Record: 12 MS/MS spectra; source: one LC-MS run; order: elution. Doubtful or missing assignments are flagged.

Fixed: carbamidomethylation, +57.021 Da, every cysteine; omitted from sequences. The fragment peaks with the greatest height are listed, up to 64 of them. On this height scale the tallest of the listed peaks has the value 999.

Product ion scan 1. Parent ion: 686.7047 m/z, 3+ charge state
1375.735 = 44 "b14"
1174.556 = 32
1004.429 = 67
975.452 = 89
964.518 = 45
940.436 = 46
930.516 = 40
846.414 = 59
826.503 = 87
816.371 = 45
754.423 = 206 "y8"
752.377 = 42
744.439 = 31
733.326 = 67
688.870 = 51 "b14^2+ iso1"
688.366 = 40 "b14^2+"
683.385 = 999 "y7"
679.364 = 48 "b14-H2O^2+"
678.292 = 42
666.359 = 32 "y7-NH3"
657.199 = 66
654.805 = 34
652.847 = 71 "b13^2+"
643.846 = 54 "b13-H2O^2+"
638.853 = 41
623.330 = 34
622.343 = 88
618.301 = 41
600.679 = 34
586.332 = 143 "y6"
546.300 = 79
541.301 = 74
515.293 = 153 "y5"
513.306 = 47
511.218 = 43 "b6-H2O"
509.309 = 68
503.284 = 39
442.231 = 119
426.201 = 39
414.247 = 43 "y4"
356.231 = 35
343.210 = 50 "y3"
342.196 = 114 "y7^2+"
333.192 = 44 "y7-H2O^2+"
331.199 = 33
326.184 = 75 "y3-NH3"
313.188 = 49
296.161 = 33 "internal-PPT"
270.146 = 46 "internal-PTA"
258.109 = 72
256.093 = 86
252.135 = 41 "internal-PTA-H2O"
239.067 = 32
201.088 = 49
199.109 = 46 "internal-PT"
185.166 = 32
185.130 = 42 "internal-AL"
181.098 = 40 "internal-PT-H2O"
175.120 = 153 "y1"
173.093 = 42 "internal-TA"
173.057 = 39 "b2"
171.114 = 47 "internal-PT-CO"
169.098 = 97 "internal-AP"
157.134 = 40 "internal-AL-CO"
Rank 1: DGSPTALKE[-18.0106]PPTKAPATAPAR - very weak; alternatively DGSPTALKEPPT[-18.0106]KAPATAPAR - very weak; alternatively DGS[-18.0106]PTALKEPPTKAPATAPAR - very weak
The site of the modification is ambiguous.

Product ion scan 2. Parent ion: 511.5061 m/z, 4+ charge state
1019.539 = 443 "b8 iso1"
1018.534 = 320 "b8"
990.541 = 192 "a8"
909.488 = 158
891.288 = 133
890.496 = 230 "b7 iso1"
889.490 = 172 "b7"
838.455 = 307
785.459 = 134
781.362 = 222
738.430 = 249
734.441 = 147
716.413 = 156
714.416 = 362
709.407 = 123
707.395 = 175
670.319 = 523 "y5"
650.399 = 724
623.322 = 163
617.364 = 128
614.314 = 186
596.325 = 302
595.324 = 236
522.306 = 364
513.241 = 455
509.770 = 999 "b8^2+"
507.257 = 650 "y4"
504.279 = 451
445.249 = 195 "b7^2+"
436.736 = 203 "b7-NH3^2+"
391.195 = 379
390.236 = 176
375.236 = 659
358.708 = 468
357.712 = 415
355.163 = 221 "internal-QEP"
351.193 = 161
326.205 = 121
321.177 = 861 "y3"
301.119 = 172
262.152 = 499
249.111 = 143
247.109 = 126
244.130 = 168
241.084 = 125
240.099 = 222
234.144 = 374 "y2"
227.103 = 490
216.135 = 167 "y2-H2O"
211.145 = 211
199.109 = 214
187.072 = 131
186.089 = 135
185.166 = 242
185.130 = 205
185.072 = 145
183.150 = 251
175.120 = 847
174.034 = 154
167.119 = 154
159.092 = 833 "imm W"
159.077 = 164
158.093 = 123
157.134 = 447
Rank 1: KFISREQEPEQYWSSK picked at isotope +1 - strong

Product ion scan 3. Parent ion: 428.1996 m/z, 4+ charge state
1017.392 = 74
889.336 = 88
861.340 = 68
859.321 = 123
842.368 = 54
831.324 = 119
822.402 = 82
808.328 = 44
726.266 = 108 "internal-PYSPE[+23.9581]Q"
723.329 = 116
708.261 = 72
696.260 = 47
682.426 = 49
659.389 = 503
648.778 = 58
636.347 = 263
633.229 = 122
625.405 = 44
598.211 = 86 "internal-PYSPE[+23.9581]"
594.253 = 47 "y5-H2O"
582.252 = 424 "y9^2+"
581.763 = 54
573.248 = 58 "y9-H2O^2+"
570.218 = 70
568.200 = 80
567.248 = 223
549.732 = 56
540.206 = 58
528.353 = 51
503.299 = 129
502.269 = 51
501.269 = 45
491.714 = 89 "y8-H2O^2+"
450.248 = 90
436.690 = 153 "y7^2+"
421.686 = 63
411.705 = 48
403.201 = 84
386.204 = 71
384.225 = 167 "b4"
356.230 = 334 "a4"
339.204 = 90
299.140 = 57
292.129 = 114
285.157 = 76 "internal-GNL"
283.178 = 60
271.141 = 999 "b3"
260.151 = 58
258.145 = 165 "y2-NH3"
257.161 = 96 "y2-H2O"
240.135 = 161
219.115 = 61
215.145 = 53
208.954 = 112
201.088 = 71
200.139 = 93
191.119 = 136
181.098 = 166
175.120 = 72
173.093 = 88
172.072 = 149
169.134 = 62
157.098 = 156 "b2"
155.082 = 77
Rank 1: VGNLYYQPYSPEQK with an aluminium ion in place of three protons (+23.958 Da); the site is not settled - weak

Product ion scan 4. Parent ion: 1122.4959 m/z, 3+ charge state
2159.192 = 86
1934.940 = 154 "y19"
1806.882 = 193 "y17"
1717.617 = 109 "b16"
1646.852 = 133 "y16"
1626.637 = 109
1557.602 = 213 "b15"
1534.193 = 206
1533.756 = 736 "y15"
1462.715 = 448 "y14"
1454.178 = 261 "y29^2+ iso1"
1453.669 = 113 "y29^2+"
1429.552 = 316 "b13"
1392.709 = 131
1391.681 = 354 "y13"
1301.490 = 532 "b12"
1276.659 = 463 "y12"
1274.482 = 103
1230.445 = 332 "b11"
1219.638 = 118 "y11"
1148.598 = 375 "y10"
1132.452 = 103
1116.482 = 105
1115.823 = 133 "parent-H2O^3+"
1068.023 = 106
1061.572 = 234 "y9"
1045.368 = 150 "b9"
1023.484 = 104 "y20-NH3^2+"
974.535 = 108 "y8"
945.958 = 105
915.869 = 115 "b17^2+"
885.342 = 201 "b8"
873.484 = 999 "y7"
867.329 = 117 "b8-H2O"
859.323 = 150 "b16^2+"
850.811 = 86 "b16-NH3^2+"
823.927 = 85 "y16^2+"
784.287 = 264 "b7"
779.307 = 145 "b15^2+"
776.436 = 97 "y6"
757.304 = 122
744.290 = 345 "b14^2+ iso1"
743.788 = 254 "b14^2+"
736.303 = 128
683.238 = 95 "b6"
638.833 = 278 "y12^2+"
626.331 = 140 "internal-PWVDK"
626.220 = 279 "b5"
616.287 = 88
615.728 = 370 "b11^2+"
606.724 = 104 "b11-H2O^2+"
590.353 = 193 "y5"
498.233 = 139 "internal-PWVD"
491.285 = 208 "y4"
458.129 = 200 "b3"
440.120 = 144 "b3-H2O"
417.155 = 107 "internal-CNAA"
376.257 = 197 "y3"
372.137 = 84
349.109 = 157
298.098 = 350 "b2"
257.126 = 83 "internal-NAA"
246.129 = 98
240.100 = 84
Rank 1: HCCPAGTTCNAAQGACIAADGASSTPWVDKTK picked at isotope +2 - very strong

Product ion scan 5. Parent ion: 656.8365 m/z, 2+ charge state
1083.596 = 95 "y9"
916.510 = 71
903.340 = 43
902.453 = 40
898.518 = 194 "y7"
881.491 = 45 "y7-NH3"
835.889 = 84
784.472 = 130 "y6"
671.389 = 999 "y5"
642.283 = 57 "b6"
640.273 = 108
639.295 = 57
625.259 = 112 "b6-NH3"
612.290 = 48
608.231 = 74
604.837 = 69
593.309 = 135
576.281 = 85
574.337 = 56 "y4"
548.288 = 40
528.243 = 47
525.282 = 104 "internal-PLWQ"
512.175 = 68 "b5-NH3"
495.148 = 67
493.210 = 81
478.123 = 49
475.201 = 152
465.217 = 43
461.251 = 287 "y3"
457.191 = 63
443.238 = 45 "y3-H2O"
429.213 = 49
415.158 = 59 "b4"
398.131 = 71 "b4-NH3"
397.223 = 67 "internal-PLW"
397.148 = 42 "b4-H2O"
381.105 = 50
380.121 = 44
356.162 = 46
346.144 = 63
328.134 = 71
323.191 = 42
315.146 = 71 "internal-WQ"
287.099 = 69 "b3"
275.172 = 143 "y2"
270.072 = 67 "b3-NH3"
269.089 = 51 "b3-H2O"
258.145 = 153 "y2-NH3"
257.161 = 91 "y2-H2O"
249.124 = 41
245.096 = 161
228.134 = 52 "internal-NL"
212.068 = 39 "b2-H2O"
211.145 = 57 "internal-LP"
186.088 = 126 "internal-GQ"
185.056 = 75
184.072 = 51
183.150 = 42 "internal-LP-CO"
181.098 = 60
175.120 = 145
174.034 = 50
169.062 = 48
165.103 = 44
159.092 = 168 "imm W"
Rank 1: NN[+0.9840]GQNLPLWQK - strong; alternatively N[+0.9840]NGQNLPLWQK - very weak
The site of the modification is ambiguous.

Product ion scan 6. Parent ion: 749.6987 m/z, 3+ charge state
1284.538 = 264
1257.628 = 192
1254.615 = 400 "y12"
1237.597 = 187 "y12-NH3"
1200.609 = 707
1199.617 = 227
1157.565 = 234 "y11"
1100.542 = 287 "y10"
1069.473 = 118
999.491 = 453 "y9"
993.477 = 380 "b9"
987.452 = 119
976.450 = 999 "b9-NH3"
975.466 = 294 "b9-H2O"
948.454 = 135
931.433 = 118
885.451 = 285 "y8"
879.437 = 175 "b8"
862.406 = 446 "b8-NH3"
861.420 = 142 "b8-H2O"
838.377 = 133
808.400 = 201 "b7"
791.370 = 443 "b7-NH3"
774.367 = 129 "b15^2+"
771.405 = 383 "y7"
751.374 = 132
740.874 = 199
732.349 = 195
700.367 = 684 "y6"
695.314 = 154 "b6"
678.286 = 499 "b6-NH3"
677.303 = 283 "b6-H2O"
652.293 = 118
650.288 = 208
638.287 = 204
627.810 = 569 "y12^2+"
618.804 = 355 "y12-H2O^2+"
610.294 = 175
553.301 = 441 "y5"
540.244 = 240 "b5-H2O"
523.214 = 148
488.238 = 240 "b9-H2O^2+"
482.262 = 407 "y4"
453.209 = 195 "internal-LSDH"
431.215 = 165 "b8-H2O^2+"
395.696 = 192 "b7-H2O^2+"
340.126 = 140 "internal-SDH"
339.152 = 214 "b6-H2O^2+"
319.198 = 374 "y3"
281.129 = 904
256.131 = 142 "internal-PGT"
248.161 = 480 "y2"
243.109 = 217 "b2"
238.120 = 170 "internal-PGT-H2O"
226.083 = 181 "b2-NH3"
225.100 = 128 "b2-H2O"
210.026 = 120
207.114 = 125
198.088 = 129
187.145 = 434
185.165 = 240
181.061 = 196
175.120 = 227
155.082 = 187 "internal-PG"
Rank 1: QNLSDHLANPGTNNAFAYATK - very strong

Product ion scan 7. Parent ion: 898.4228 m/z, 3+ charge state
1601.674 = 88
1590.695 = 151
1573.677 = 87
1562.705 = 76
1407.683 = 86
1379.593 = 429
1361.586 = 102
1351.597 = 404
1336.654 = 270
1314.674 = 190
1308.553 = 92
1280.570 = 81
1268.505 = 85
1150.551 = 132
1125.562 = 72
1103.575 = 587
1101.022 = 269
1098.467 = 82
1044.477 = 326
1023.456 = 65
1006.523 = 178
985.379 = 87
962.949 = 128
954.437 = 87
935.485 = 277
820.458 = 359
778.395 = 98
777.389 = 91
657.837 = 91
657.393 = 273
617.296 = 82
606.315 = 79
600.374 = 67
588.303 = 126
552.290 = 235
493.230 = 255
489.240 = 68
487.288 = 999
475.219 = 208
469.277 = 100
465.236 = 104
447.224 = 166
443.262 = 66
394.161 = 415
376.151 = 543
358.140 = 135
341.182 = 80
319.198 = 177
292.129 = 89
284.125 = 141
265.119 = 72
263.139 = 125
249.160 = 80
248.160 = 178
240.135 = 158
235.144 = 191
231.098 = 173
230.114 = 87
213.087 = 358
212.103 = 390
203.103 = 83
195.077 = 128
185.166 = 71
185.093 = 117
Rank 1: unknown

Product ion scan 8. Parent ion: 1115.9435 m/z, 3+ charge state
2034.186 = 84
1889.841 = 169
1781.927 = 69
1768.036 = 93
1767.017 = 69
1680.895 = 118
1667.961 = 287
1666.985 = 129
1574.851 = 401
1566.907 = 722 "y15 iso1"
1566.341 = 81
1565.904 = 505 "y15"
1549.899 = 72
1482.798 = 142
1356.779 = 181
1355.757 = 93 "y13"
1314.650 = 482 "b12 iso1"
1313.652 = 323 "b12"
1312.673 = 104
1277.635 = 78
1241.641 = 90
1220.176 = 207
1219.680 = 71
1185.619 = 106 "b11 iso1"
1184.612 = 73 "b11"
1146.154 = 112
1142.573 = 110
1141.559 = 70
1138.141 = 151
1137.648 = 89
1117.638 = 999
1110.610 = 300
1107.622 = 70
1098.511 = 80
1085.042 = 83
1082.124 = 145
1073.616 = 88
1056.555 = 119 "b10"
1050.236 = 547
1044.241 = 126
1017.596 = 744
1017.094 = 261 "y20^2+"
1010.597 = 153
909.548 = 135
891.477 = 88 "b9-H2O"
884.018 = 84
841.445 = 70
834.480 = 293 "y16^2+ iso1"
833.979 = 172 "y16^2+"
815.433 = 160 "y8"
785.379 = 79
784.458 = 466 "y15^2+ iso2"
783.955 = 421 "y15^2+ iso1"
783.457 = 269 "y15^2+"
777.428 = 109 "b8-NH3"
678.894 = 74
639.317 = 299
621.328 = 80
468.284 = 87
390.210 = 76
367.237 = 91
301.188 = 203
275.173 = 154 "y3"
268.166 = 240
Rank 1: AKPS[-18.0106]KVNSDFQEPGLVTPLGTLLRPLNSEAGK - very weak; alternatively AKPSKVNS[-18.0106]DFQEPGLVTPLGTLLRPLNSEAGK - very weak; alternatively AKPSKVNSD[-18.0106]FQEPGLVTPLGTLLRPLNSEAGK - very weak
The site of the modification is ambiguous.

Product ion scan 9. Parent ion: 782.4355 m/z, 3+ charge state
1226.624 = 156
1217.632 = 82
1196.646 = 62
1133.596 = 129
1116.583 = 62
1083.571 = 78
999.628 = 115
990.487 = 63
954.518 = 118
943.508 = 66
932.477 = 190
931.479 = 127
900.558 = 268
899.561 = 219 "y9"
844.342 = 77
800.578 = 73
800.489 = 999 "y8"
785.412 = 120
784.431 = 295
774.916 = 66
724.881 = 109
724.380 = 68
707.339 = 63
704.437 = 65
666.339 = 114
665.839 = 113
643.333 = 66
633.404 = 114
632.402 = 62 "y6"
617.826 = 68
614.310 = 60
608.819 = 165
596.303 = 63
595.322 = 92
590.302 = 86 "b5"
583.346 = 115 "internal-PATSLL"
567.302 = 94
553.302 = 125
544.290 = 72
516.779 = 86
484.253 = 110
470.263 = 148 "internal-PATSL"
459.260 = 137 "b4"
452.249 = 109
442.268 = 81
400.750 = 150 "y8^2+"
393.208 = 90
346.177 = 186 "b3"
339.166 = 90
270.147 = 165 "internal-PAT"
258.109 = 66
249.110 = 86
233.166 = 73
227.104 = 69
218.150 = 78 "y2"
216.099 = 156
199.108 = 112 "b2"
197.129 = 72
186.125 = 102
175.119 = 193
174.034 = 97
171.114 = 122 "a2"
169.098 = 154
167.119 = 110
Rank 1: TPFIMKFVGE[-18.0106]TNVVPATSLLAK - very weak; alternatively TPFIMKFVGET[-18.0106]NVVPATSLLAK - very weak
The site of the modification is ambiguous.

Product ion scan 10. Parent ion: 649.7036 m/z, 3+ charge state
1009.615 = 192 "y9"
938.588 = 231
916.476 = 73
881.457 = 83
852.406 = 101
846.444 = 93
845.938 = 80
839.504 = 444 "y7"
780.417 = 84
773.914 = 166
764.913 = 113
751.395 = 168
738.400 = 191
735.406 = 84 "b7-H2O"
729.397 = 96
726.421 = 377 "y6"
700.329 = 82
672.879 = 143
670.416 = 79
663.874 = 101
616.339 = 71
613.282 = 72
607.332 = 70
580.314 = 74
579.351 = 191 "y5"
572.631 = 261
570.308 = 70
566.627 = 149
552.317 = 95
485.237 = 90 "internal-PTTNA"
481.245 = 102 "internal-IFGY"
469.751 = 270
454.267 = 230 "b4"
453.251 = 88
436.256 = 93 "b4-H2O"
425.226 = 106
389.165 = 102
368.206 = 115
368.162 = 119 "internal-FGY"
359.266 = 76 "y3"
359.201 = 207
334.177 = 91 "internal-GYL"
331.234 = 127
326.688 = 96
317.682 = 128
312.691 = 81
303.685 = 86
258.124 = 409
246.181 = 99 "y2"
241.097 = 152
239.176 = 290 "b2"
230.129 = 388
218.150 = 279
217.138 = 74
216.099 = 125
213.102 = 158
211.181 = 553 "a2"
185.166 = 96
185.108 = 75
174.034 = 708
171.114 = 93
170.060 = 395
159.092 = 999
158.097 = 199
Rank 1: [+26.0157]-VITNPTTNAAVIFGYLVK - strong

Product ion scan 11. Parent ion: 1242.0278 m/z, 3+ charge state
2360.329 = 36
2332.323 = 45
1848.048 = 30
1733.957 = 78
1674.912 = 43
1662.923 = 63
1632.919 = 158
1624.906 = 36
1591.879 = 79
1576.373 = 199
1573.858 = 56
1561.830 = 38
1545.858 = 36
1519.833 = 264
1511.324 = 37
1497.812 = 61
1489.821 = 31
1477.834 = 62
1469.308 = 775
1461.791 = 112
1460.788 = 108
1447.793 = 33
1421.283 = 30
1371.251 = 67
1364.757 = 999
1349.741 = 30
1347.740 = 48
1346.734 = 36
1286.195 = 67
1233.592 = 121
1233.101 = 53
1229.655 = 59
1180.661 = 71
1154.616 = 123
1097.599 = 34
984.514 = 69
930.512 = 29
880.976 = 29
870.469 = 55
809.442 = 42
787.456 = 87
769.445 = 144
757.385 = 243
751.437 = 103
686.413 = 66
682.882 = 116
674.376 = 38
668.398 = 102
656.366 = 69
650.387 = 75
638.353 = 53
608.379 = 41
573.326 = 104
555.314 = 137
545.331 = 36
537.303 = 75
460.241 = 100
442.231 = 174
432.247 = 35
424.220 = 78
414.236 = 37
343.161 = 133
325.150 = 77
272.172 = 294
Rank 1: no peptide assigned

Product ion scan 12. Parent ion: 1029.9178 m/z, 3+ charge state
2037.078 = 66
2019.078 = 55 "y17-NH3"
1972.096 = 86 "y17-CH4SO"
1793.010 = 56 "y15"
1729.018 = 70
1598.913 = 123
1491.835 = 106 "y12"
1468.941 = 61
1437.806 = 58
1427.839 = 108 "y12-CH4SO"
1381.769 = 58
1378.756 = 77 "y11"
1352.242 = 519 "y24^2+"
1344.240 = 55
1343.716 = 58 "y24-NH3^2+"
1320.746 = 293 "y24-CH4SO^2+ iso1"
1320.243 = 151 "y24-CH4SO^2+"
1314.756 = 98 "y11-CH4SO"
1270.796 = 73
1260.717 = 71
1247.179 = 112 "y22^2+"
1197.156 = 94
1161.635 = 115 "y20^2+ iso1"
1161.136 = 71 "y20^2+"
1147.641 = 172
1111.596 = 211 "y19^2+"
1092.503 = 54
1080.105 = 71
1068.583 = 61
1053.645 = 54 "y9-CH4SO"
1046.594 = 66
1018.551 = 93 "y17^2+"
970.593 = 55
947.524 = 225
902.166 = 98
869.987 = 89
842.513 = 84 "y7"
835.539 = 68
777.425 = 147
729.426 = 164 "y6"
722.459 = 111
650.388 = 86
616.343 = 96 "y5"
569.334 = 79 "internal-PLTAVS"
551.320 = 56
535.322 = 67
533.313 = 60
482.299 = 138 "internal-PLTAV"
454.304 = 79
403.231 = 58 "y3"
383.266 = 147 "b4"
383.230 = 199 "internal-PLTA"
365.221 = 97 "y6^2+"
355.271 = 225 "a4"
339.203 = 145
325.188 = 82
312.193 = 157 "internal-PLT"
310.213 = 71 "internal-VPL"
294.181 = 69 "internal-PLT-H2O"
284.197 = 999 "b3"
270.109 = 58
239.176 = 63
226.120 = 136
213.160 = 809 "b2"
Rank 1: VLAVPLTAVSVQDTTVLNFM[+15.9949]KILNVLDR picked at isotope +2 - very strong

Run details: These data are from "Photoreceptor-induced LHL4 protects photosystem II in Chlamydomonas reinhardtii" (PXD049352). Species sampled: Chlamydomonas reinhardtii. The study examines how the LHC-like protein LHL4, induced by UV-B and blue light photoreceptor signalling in Chlamydomonas reinhardtii, protects photosystem II under light stress. Crosslinking mass spectrometry was applied to LHL4-containing blue native gel bands from thylakoids to map its interaction with monomeric photosystem II core complexes. Digestion was done with trypsin. Which instrument? Orbitrap Exploris 480.